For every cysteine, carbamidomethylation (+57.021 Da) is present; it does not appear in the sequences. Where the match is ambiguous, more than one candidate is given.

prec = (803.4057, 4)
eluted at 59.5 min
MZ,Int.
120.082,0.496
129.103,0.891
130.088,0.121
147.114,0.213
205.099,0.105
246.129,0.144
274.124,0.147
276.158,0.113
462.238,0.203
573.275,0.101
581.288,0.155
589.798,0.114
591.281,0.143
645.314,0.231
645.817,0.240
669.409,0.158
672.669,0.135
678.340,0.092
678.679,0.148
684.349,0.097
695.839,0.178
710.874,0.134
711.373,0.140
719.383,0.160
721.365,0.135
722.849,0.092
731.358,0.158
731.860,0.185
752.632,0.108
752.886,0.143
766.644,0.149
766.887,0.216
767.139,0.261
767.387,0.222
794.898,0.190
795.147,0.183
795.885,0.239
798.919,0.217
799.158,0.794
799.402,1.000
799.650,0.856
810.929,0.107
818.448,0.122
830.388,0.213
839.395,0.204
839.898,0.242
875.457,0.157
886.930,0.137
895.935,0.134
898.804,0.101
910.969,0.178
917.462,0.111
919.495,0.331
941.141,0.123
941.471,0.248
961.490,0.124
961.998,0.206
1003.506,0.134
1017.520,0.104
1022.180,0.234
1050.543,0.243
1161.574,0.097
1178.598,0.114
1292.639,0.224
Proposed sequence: FGGKELRDEEQTAESIKNQMTVKEWEK - 99%
Elemental formula: C138H220N38O48S
Error: +8.5 ppm
Bond coverage: 19 of 26
Source protein: DNA replication licensing factor MCM6 (MCM6, Q14566)
Residues: 310-336
Neutral mass: 3209.594 Da
Assignments:
m/z 799.402: prec-NH3(4+) M+1
m/z 129.103: y(1)-H2O
m/z 799.650: prec-NH3(4+) M+2
m/z 799.158: prec-NH3(4+)
m/z 120.082: Imm-F
m/z 919.495: y(7)
m/z 941.471: y(23)(3+) M+1
m/z 1050.543: y(8)
m/z 839.898: b(15)(2+) M+1
m/z 645.817: b(11)(2+) M+1
m/z 795.885: b(14)(2+)
m/z 1022.180: b(26)(3+)
m/z 645.314: b(11)(2+)
m/z 1292.639: y(10)
m/z 147.114: y(1)
m/z 830.388: b(15)-H2O(2+)
m/z 961.998: y(16)(2+) M+1
m/z 839.395: b(15)(2+)
m/z 462.238: y(3)
m/z 731.860: b(13)(2+) M+1
m/z 910.969: y(15)(2+)
m/z 695.839: b(12)(2+)
m/z 719.383: y(5)
m/z 731.358: b(13)(2+)
m/z 875.457: y(14)(2+)
m/z 581.288: b(10)(2+)
m/z 678.679: b(18)(3+) M+1
m/z 591.281: y(4)
m/z 711.373: y(11)(2+) M+1
m/z 886.930: b(16)-H2O(2+)
m/z 895.935: b(16)(2+)
m/z 710.874: y(11)(2+)
m/z 961.490: y(16)(2+)
m/z 941.141: y(23)(3+)
m/z 818.448: y(6)
m/z 130.088: y(1)-NH3
m/z 1178.598: y(9)
m/z 589.798: y(9)(2+)
m/z 276.158: y(2)
m/z 810.929: y(13)(2+)
m/z 205.099: b(2)
m/z 573.275: y(4)-H2O
m/z 1161.574: b(10)
m/z 722.849: b(13)-NH3(2+)
m/z 678.340: b(18)(3+)

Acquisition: The sample under study is from Homo sapiens. Recorded for this sample: extract: whole proteome; method: triplex SILAC (light/medium/heavy), basic reversed-phase fractionation, Q Exactive; silac mix: light lenalidomide 1 uM, medium lenalidomide 10 uM, heavy DMSO; fraction: 03. The sample was digested using trypsin. Fragmentation: HCD.